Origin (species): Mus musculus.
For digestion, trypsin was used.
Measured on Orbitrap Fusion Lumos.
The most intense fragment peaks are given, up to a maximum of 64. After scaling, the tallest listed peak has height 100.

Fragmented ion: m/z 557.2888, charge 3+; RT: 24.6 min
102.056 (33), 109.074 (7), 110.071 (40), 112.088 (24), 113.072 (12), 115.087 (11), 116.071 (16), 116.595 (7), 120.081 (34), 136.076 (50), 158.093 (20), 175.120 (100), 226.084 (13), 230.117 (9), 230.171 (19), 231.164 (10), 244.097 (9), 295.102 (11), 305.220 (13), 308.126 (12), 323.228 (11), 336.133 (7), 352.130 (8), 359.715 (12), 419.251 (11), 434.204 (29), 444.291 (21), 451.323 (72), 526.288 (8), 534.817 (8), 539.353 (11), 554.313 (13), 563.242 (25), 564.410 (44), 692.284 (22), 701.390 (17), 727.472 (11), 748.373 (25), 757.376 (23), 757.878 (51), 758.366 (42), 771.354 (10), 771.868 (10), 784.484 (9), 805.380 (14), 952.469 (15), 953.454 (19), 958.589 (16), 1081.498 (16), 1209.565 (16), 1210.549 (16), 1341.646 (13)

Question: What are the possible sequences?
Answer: [TMTpro]-RQEFLEEGSDR
Confidence in the match: very strong
Other contenders: none

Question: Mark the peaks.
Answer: 175.120 y1, 120.081 Imm-F, 102.056 Imm-E, 434.204 y4, 748.373 b10²⁺, 563.242 y5, 112.088 Imm-R-NH3, 692.284 y6, 158.093 y1-NH3, 701.390 b3-NH3, 1081.498 y9, 1209.565 y10, 805.380 y7, 554.313 b6²⁺, 359.715 b3²⁺, 231.164 b1²⁺

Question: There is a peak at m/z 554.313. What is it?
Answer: The annotation at m/z 554.313 is b6²⁺, which stands for the first 6 residues (RQEFLE), charge 2+.

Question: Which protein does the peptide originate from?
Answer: Rho guanine nucleotide exchange factor 18 (Arhgef18, Q6P9R4), residues 551 to 561.

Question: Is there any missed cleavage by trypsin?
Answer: Cleavage was missed after R1, for a total of 1.

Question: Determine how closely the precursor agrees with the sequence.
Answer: We calculate m/z 557.2870, so the error is +3.2 ppm.